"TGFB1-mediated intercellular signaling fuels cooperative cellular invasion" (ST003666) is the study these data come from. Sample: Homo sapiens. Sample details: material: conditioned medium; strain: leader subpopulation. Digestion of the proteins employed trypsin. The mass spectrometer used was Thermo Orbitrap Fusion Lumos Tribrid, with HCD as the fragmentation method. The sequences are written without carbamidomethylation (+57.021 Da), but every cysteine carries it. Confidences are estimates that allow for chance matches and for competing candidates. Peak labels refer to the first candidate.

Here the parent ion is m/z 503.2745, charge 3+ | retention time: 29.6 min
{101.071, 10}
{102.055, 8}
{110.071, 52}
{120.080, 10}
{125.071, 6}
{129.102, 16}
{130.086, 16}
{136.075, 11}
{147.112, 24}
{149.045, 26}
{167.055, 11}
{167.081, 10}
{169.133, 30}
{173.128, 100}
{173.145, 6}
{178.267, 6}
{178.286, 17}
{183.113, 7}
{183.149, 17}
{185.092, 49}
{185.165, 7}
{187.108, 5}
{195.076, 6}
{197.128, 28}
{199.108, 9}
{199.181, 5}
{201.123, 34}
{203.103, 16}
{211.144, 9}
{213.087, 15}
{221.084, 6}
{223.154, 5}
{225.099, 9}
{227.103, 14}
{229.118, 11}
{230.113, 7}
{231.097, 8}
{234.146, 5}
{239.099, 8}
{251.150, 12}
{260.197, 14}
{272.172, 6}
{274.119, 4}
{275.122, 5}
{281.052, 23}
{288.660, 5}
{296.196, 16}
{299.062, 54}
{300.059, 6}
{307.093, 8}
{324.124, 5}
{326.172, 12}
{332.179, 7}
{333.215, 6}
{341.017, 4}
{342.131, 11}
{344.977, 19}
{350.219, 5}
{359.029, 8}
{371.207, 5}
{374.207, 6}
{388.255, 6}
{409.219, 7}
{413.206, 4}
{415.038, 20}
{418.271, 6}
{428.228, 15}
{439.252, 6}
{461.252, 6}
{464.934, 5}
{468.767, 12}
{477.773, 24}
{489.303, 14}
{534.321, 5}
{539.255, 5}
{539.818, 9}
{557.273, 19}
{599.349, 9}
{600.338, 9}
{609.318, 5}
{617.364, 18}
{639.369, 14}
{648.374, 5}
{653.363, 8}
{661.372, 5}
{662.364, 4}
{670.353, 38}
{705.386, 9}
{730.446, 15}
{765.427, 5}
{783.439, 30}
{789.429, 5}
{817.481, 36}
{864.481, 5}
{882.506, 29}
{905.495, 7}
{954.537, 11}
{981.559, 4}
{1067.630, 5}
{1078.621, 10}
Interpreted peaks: Q immonium at 101.07, E immonium at 102.06, H immonium at 110.07, y1-H2O at 129.10, y1-NH3 at 130.09, y1 at 147.11, a2 at 185.09, b2-H2O at 195.08, b2 at 213.09, y2 at 260.20, b3-H2O at 324.12, int PEV at 326.17, b3 at 342.13, int VLH at 350.22, y3 at 388.26, y12+++ at 464.93, y8-H2O++ at 468.77, y8++ at 477.77, y4 at 489.30, y9++ at 534.32, y5-H2O at 599.35, y5-NH3 at 600.34, y5 at 617.36, y11-H2O++ at 639.37, y11++ at 648.37, y6 at 730.45, y7 at 817.48, y8 at 954.54, y9 at 1067.63
Candidates:
1. DPEVLHSLQTQLK, secure, 99%
Mods: none | Calculated monoisotopic mass: 1506.8042 Da | Precursor error: -1.7 ppm | Intensity explained: 32% | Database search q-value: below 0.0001 | Source protein: Angiopoietin-related protein 4 (ANGPTL4, Q9BY76) | Position in protein: 98-110 | Protein's organism: Homo sapiens | Measured neutral mass: 1506.802 Da | Cleavage: one end was not made by the enzyme